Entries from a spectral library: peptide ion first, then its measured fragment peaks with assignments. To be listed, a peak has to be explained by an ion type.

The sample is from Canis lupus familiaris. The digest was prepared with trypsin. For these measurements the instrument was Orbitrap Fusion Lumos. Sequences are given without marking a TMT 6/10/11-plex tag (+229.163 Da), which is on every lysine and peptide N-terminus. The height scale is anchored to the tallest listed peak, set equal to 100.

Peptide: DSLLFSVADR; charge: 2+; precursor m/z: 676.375
m/z: 112.087; Int: 6 Imm-R-NH3 / m/z: 120.080; Int: 21 Imm-F / m/z: 158.092; Int: 11 y1-NH3 / m/z: 175.119; Int: 100 y1 / m/z: 230.170; Int: 85 tag ion / m/z: 273.119; Int: 17 y2-NH3 / m/z: 344.156; Int: 15 y3-NH3 / m/z: 345.197; Int: 27 b1 / m/z: 404.234; Int: 11 a2 / m/z: 432.229; Int: 24 b2
m/z: 517.319; Int: 13 a3 / m/z: 545.314; Int: 38 b3 / m/z: 630.408; Int: 7 a4 / m/z: 658.399; Int: 40 b4 / m/z: 694.352; Int: 7 y6 / m/z: 805.464; Int: 22 b5 / m/z: 807.440; Int: 10 y7 / m/z: 874.491; Int: 13 b6-H2O / m/z: 892.502; Int: 15 b6 / m/z: 1007.555; Int: 18 y9
Certainty: near certain, 99%

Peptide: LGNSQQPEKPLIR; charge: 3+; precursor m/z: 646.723
m/z: 175.119; Int: 47 y1 / m/z: 230.170; Int: 100 tag ion / m/z: 271.176; Int: 10 y2-NH3 / m/z: 315.259; Int: 17 a1 / m/z: 343.254; Int: 18 b1 / m/z: 400.275; Int: 14 b2 / m/z: 428.303; Int: 19 y5++ / m/z: 498.340; Int: 25 y4 / m/z: 514.319; Int: 30 b3 / m/z: 573.355; Int: 17 a4
m/z: 584.361; Int: 12 internal PEK / m/z: 596.866; Int: 9 y8-NH3++ / m/z: 601.352; Int: 22 b4 / m/z: 701.417; Int: 14 a5 / m/z: 729.411; Int: 34 b5 / m/z: 789.942; Int: 13 y12-NH3++ / m/z: 825.984; Int: 11 b11++ / m/z: 829.473; Int: 11 a6 / m/z: 855.595; Int: 11 y5 / m/z: 857.472; Int: 28 b6
m/z: 907.581; Int: 10 internal PEKPLI / m/z: 984.643; Int: 7 y6 / m/z: 1064.671; Int: 14 y7-NH3 / m/z: 1081.695; Int: 93 y7 / m/z: 1083.565; Int: 9 b8 / m/z: 1209.752; Int: 11 y8 / m/z: 1440.823; Int: 28 b9 / m/z: 1595.912; Int: 28 y12
Certainty: near certain, 99%